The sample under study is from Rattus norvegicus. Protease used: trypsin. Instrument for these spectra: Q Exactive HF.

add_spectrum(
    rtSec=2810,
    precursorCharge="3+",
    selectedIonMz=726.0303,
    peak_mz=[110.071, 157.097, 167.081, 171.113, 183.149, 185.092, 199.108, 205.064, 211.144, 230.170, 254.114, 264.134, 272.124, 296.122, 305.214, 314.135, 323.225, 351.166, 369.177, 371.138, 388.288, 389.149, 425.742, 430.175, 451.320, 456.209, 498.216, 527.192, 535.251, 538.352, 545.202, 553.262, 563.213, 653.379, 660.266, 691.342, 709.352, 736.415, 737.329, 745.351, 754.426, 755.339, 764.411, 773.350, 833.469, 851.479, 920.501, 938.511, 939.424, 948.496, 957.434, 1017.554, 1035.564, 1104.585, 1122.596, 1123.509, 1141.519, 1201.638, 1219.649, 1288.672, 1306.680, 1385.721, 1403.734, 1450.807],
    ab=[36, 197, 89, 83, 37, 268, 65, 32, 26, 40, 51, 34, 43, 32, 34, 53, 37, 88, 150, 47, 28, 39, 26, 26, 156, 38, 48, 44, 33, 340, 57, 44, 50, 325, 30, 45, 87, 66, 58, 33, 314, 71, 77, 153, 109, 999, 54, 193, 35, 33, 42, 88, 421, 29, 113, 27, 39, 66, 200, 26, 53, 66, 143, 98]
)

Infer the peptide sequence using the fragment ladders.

Given a precursor m/z of 726.0303 and a charge of 3+, the neutral mass equals 2175.069 Da.

The y ladder begins at 19.018 (water plus a proton) and is read from the C-terminus:
y1 451.320: +432.302 = K(+304.21)
y2 538.352: +87.032 = S
y3 653.379: +115.027 = D
y4 754.426: +101.047 = T
y5 851.479: +97.053 = P
y6 938.511: +87.032 = S
y7 1035.564: +97.053 = P
y8 1122.596: +87.032 = S
y9 1219.649: +97.053 = P
y10 1306.680: +87.031 = S
y11 1403.734: +97.054 = P
Remaining mass between the last y ion and MH+: 772.34 = an unassigned stretch

Starting from a proton (1.007), the b series reads from the N-terminus:
b2 205.064: +204.057 = perhaps G + M(+15.99) (order unknown)
b4 389.149: +184.085 = perhaps P + S (order unknown)
b6 563.213: +174.064 = perhaps S + S
b7 660.266: +97.053 = P
b8 773.350: +113.084 = L/I
b10 957.434: +184.084 = perhaps P + S (order unknown)
b12 1141.519: +184.085 = perhaps P + S (order unknown)

These steps get as far as [204.057 Da][184.085 Da][174.064 Da]PLPSPSPSPTDSK(+304.21), leaving the gaps open. Mass does not tell L from I, so L stands for either.

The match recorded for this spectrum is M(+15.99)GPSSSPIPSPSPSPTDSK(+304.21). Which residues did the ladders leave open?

- M(+15.99)G: calculated 204.057, observed 204.057
- PS: calculated 184.085, observed 184.085
- SS: calculated 174.064, observed 174.064
Peptide mass: 2175.069 Da (calculated).

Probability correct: 0.98
Annotation:
ion	m/z
internal-PS-CO	157.097
internal-PS-H2O	167.081
internal-PT-CO	171.113
internal-PI-CO	183.149
internal-PS	185.092
internal-PT	199.108
b2	205.064
internal-PI	211.144
internal-PSS-H2O	254.114
internal-PSS	272.124
internal-PTD-H2O	296.122
intact tag	305.214
internal-PTD	314.135
internal-PSPS	369.177
b4-H2O	371.138
b4	389.149
y1	451.320
internal-PSSSP	456.209
internal-PSPTD	498.216
y2	538.352
b6-H2O	545.202
internal-PSPSPS	553.262
b6	563.213
y3	653.379
b7	660.266
b8-CH4SO	709.352
y4-H2O	736.415
a8	745.351
y4	754.426
b8-H2O	755.339
b8	773.350
y5-H2O	833.469
y5	851.479
y6-H2O	920.501
y6	938.511
b10-H2O	939.424
b10	957.434
y7-H2O	1017.554
y7	1035.564
y8-H2O	1104.585
y8	1122.596
b12-H2O	1123.509
b12	1141.519
y9-H2O	1201.638
y9	1219.649
y10-H2O	1288.672
y10	1306.680
y11-H2O	1385.721
y11	1403.734